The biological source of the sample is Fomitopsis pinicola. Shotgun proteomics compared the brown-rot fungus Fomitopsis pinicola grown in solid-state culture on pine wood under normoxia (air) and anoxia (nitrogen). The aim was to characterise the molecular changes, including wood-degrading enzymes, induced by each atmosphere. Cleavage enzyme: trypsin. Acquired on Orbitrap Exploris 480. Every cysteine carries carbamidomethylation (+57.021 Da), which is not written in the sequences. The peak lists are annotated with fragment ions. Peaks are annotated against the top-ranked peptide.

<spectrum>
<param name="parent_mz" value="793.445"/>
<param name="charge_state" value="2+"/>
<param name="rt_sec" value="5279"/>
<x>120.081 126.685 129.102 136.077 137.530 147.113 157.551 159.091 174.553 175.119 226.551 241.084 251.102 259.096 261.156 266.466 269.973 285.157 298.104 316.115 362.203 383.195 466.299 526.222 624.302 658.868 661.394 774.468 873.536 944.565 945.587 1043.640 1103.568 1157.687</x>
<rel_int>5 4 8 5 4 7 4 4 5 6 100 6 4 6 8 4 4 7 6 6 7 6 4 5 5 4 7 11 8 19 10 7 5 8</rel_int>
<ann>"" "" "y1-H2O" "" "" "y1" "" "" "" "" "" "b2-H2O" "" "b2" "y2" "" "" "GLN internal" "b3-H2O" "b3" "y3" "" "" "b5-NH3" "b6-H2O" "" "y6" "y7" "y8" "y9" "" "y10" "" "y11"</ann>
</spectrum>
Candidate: EEGLNVAVLSLVTNK
Confidence in the match: confident, 99%
Mods: none; Calculated mass: 1584.8723 Da; Share of listed intensity explained: 42%; From protein: Purine nucleoside phosphorylase (FOMPIDRAFT_1022542, S8EE29); Neutral mass: 1584.875 Da; Order taken from the database: S10-V12